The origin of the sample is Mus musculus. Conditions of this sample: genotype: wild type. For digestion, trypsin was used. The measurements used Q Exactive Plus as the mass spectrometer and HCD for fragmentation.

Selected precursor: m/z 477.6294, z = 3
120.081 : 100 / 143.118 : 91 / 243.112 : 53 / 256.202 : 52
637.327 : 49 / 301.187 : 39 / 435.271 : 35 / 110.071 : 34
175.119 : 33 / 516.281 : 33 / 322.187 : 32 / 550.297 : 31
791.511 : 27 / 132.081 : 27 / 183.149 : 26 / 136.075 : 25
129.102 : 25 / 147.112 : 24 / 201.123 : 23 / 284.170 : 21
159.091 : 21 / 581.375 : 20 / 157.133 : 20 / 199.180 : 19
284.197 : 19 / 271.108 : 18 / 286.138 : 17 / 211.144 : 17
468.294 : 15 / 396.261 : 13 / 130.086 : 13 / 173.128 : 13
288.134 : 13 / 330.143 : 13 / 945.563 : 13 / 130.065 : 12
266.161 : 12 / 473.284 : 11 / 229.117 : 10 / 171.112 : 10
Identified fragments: 147.112 [y1+ +K]; 284.170 [y2+ +H]; 468.294 [y4+ +AI]; 581.375 [y5+ +I]; 791.511 [y7+ +PL]; 396.261 [y7++]; 171.112 [b1+ +(+57.02)-L]; 284.197 [b2+ +L]; 129.102 [y1-H2O+]; 130.086 [y1-NH3+]; 266.161 [y2-H2O+]; 945.563 [b9-H2O+]; 143.118 [a1+]; 256.202 [a2+]; 286.138 [internal LDG]; 322.187 [internal AIH]; 435.271 [internal IAIH]; 110.071 [Imm-H]
Possible sequences:
#1 (+57.02)-LLLDGAPLIAIHK	0.85
#2 something else	0.15
Modifications: carbamidomethylation on the N-terminus
Formula: C67H115N17O17
Calculated mass: 1429.8657 Da
Error: +0.5 ppm
Bond coverage: 7 of 12
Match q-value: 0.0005
From protein: Haloacid dehalogenase-like hydrolase domain-containing protein 2 (Hdhd2, Q3UGR5)
Position in protein: 133-145
Organism: Mus musculus
Residues the ladder does not order: L3-A6, P7-L8, A10-I11